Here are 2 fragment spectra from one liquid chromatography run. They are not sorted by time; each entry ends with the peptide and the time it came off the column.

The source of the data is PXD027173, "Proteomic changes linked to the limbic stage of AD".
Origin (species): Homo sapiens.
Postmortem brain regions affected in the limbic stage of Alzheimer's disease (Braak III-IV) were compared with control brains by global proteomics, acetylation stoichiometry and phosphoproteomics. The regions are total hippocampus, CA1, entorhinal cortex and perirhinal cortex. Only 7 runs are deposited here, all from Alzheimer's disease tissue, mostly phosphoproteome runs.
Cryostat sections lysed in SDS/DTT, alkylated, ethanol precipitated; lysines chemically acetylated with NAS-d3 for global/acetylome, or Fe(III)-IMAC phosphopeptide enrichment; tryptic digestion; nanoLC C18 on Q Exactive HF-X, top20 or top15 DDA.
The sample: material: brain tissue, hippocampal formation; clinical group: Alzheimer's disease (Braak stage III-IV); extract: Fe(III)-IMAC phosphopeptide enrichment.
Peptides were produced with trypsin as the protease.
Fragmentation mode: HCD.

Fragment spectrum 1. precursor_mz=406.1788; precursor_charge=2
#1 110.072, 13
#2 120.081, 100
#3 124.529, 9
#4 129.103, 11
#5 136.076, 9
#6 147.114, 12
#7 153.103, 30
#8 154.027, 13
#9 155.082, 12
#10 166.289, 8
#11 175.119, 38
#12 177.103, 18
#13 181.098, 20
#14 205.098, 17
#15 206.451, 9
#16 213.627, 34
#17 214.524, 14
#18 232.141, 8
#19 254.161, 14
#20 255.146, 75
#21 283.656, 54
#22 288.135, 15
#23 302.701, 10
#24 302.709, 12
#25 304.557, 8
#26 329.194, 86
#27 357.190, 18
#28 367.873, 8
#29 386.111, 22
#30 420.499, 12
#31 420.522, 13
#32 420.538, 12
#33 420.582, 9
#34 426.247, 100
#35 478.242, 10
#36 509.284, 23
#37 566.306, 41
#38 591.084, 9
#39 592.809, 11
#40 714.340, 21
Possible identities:
1. FGT(+79.97)PPGR (prob. 0.99)
Labelled peaks: 120.081 = F immonium | 426.247 = y4 | 329.194 = y3 | 255.146 = y5-98(2+) | 283.656 = y6-98(2+) | 566.306 = y6-98 | 175.119 = y1 | 213.627 = y4(2+) | 509.284 = y5-98 | 386.111 = b3 | 357.190 = p-98(2+) | 177.103 = a2 | 205.098 = b2 | 288.135 = b3-98 | 155.082 = int. PG | 232.141 = y2
Eluted at 42.8 min

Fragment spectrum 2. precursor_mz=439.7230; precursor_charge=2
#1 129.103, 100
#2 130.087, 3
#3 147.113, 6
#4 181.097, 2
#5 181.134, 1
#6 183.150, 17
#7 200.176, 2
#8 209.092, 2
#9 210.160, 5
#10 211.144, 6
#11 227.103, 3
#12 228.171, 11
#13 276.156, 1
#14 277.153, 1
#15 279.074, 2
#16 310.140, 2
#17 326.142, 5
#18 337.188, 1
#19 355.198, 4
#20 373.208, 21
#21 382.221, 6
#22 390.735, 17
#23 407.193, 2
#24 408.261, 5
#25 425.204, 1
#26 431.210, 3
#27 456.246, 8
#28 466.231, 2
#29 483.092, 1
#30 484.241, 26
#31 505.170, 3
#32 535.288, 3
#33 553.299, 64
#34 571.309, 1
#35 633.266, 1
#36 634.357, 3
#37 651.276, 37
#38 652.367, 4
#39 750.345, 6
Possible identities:
1. KVPT(+79.97)PEK (prob. 0.99)
Labelled peaks: 129.103 = y1-18 | 553.299 = y5-98 | 651.276 = y5 | 373.208 = y3 | 390.735 = p-98(2+) | 228.171 = b2 | 456.246 = y4-98 | 147.113 = y1 | 211.144 = b2-17 | 750.345 = y6 | 326.142 = y5(2+) | 408.261 = b4-98 | 210.160 = b2-18 | 652.367 = y6-98 | 355.198 = y3-18 | 431.210 = p-17(2+) | 130.087 = y1-17 | 227.103 = int. PE | 634.357 = b6-98 | 505.170 = int. PT(+79.97)PE | 200.176 = a2 | 279.074 = int. PT(+79.97) | 209.092 = int. PE-18 | 633.266 = y5-18 | 277.153 = y5-98(2+) | 276.156 = y2
Eluted at 16.2 min